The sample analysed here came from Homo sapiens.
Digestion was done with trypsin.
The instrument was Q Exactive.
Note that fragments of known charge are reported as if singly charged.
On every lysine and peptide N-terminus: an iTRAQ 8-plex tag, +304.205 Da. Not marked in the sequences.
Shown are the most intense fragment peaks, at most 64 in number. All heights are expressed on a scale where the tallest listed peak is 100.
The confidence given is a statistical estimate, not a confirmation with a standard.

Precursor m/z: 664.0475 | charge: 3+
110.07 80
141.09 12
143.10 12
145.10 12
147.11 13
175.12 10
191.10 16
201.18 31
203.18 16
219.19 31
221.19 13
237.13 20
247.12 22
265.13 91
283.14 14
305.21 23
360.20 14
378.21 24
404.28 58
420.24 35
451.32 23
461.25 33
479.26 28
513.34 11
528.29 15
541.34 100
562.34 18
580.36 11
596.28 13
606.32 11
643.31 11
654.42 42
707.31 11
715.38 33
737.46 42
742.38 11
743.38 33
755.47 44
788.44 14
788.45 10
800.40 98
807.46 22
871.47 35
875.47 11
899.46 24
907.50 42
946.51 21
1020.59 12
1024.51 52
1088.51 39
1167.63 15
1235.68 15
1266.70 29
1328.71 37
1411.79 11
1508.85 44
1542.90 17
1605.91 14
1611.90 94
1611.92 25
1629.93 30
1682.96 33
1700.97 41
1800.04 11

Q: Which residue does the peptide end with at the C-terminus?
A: Alanine (A).

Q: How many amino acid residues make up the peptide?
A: Number of residues: 13.

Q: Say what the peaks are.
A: 191.10 = y2 +TA | 1235.68 = y9 | 404.28 = b1 +V | 541.34 = b2 +H | 654.42 = b3 +L | 755.47 = b4 +T | 1542.90 = b8 | 1629.93 = b9 +S | 1700.97 = b10 +A | 1800.04 = b11 +V | 737.46 = b4-H2O | 1611.92 = b9-H2O | 1682.96 = b10-H2O | 513.34 = a2 | 788.44 = internal PEEK | 875.47 = internal PEEKS | 946.51 = internal PEEKSA | 110.07 = imm. H | 305.21 = whole tag

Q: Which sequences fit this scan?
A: VHLTPEEKSAVTA
Reliability: almost certain
Competing matches: n/a

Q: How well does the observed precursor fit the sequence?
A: -7.5 ppm, based on a calculated m/z of 664.0525.

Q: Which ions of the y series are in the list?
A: y2 and y9.

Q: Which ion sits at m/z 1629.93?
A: Ion: b9. m/z: 1629.93. Corresponds to the first 9 residues (VHLTPEEKS), charge 1+.